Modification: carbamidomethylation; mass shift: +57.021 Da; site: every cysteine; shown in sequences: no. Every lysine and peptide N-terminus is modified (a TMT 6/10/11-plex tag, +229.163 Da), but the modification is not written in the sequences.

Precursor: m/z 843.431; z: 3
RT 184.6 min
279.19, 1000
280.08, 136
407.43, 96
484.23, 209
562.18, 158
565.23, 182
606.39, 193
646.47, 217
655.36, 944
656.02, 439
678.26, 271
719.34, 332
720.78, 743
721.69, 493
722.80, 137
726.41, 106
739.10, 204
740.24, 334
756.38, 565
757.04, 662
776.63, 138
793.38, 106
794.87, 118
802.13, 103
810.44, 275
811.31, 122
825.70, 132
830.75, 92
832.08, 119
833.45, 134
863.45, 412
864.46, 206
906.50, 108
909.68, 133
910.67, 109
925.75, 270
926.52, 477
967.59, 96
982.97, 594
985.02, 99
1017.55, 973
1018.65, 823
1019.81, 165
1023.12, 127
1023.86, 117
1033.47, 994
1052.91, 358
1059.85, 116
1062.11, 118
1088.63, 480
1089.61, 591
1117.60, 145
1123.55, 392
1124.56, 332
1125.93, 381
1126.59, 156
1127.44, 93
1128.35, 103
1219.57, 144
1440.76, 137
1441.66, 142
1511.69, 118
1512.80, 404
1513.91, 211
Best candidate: QTFIGSPYWMAPEILTGQPY
Probability: 0.99
Mods: only the fixed ones
Molecular formula: C117[13C]4H175N24[15N]O32S
Explained intensity: 47%
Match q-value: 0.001
Taxon: Paratrimastix pyriformis
Precursor neutral mass: 2527.271 Da
Peptide ends: one end was not made by the enzyme
Ions assigned: y(2) (279.19), y(5) (565.23), y(6) (678.26), y(9) (1017.55), y(10) (1088.63), y(11) (1219.57), b(3) (606.39), b(4) (719.34), b(6) (863.45), b(8) (1123.55), b(10) (1440.76), b(10)++ (720.78), b(11) (1511.69), b(11)++ (756.38), b(14)++ (925.75), b(15)++ (982.97), b(16)++ (1033.47), b(18)++ (1125.93), b(6) isotope (864.46), b(8) isotope (1124.56), b(10) isotope (1441.66)

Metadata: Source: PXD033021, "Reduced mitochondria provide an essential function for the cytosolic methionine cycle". Source species: Paratrimastix pyriformis. Sample details: material: cells; tmt channels: differential centrifugation subcellular fractions (LOPIT). Digestion was done with trypsin. Data were collected with CID fragmentation on Orbitrap Fusion. Fragment masses are of low resolution, good to about 0.5 m/z.